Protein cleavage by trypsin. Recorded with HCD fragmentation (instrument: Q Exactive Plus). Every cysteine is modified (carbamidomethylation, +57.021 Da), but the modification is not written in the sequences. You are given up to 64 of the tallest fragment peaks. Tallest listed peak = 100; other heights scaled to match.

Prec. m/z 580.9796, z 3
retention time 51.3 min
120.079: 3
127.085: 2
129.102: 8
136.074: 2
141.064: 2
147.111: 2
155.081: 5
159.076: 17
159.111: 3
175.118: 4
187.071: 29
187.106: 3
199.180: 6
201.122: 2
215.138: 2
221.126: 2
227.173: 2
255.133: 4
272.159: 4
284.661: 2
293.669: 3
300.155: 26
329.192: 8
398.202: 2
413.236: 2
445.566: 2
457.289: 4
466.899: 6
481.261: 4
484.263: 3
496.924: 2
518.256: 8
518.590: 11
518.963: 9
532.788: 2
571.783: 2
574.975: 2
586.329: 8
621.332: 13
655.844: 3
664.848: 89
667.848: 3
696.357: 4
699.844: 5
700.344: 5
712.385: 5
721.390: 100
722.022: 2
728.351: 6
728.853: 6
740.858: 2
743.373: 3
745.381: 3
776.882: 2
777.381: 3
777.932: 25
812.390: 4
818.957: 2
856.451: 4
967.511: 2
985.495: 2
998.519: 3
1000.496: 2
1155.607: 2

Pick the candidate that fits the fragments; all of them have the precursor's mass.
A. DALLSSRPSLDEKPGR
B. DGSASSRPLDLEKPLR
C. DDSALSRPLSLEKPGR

Choice A (DALLSSRPSLDEKPGR).

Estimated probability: 99%
Annotated peaks:
175.118,y1
329.192,y3
457.289,y4
586.329,y5
293.669,y5^2+
998.519,y9
621.332,y11^2+
664.848,y12^2+
721.390,y13^2+
481.261,y13^3+
777.932,y14^2+
187.071,b2
300.155,b3
413.236,b4
1155.607,b11
284.661,y5-H2O^2+
655.844,y12-H2O^2+
712.385,y13-H2O^2+
159.076,a2
272.159,a3
574.975,p-H2O^3+
127.085,internal-PG-CO
155.081,internal-PG
199.180,internal-LL-CO
201.122,internal-LS
227.173,internal-LL